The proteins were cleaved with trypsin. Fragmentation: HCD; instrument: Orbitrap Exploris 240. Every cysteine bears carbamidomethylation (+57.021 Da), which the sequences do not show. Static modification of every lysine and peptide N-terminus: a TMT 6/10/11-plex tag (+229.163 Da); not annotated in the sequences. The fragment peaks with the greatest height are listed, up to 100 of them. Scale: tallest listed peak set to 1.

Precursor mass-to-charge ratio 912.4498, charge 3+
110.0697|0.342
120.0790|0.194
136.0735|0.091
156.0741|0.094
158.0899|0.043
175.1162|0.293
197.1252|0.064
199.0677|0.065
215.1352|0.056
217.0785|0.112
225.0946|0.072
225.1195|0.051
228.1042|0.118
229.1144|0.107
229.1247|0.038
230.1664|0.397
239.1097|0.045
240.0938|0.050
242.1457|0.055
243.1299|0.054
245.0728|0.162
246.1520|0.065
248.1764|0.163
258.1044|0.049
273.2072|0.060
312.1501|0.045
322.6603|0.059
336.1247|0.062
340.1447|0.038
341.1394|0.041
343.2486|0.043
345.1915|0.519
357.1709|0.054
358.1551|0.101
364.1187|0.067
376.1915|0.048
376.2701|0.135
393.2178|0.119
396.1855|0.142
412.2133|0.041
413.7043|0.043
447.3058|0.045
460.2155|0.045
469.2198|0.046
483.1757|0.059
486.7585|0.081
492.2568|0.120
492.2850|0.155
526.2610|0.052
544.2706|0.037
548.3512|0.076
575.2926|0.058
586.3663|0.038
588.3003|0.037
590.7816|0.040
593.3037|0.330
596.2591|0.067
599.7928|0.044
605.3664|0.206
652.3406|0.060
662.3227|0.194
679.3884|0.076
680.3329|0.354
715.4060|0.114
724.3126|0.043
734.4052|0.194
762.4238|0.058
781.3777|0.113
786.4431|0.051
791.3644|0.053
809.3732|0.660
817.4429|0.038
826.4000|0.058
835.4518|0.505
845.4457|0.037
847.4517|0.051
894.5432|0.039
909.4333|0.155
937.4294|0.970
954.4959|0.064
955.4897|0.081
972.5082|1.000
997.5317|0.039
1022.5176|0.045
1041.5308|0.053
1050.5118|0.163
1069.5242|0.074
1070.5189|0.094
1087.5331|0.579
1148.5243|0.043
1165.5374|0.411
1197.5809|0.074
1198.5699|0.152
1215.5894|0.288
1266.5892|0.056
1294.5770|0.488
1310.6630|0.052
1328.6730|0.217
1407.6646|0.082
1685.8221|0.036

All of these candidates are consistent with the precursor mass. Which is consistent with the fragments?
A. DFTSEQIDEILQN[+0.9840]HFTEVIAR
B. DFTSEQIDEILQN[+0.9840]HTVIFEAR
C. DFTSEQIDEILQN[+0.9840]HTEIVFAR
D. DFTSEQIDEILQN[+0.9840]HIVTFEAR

Choose C, DFTSEQIDEILQN[+0.9840]HTEIVFAR. Matched b and y fragment ions: 20 for A, 21 for B, 24 for C and 20 for D.

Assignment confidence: 0.99
What each peak is: y1 +R = 175.12; y2 +A = 246.15; y3 +F = 393.22; y4 +V = 492.29; y5 +I = 605.37; y6 +E = 734.41; y7 +T = 835.45; y8 +H = 972.51; y8++ = 486.76; y9 +N[+0.9840] = 1087.53; y9++ = 544.27; y10 +Q = 1215.59; y11 +L = 1328.67; y14 +DEI = 1685.82; b1 +D = 345.19; b2 +F = 492.26; b3 +T = 593.30; b4 +S = 680.33; b5 +E = 809.37; b6 +Q = 937.43; b7 +I = 1050.51; b8 +D = 1165.54; b9 +E = 1294.58; b10 +I = 1407.66; y1-NH3 = 158.09; y2-NH3 = 229.12; y3-NH3 = 376.19; y7-H2O = 817.44; y8-H2O = 954.50; y8-NH3 = 955.49; y9-H2O = 1069.52; y10-H2O = 1197.58; y10-NH3 = 1198.57; y11-H2O = 1310.66; b3-H2O = 575.29; b4-H2O = 662.32; b5-H2O = 791.36; a4 = 652.34; a5 = 781.38; a6 = 909.43; a7 = 1022.52; a9 = 1266.59; int. SE-H2O = 199.07; int. EI-CO = 215.14; int. SE = 217.08; int. EI-H2O = 225.12; int. ID = 229.11; int. HT = 239.11; int. EQ-H2O = 240.09; int. QI = 242.15; int. EI = 243.13; int. DE = 245.07; int. EQ = 258.10; int. IDE-H2O = 340.14; int. QID = 357.17; int. IDE = 358.16; int. N[+0.9840]HTE = 483.18; imm. H = 110.07; imm. F = 120.08; cleaved tag = 230.17; y9-H2O isotope = 1070.52